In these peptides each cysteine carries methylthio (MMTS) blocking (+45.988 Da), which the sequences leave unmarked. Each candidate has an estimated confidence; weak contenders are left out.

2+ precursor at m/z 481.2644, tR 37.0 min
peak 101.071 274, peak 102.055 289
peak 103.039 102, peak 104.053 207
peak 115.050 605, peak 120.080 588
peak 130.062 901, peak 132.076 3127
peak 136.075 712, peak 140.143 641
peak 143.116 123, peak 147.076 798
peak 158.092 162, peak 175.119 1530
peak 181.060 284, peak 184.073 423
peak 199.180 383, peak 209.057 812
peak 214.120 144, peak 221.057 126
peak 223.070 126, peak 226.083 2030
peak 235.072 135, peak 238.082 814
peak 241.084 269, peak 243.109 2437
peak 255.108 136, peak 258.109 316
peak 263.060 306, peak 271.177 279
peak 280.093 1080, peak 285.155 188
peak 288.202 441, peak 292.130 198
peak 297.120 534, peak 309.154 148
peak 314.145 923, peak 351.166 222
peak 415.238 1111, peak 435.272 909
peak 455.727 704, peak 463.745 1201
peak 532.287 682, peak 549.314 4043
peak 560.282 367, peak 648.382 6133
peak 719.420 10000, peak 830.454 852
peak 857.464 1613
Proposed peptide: NQAVNFLR [0.99]
Calculated monoisotopic mass: 960.5141 Da | Intensity explained: 64% | Bond coverage: 6 of 7 | Taxon: Homo sapiens
Peak assignments:
peak 101.071 274 imm Q, peak 102.055 289 unassigned
peak 103.039 102 unassigned, peak 104.053 207 unassigned
peak 115.050 605 unassigned, peak 120.080 588 imm F
peak 130.062 901 unassigned, peak 132.076 3127 unassigned
peak 136.075 712 unassigned, peak 140.143 641 unassigned
peak 143.116 123 unassigned, peak 147.076 798 unassigned
peak 158.092 162 y1-NH3, peak 175.119 1530 y1
peak 181.060 284 unassigned, peak 184.073 423 unassigned
peak 199.180 383 unassigned, peak 209.057 812 unassigned
peak 214.120 144 int(VN), peak 221.057 126 unassigned
peak 223.070 126 unassigned, peak 226.083 2030 b2-NH3
peak 235.072 135 unassigned, peak 238.082 814 unassigned
peak 241.084 269 unassigned, peak 243.109 2437 b2
peak 255.108 136 unassigned, peak 258.109 316 unassigned
peak 263.060 306 unassigned, peak 271.177 279 y2-NH3
peak 280.093 1080 unassigned, peak 285.155 188 int(AVN)
peak 288.202 441 y2, peak 292.130 198 unassigned
peak 297.120 534 b3-NH3, peak 309.154 148 unassigned
peak 314.145 923 b3, peak 351.166 222 unassigned
peak 415.238 1111 unassigned, peak 435.272 909 y3
peak 455.727 704 unassigned, peak 463.745 1201 unassigned
peak 532.287 682 y4-NH3, peak 549.314 4043 y4
peak 560.282 367 unassigned, peak 648.382 6133 y5
peak 719.420 10000 y6, peak 830.454 852 y7-NH3
peak 857.464 1613 unassigned

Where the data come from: The material is from Homo sapiens. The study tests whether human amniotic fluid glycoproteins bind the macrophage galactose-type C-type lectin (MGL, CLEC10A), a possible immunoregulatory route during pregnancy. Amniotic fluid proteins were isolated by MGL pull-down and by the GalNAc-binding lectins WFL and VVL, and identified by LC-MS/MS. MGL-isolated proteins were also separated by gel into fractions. Recorded for this sample: material: amniotic fluid. Digestion enzyme: trypsin. Which instrument? Orbitrap Exploris 480.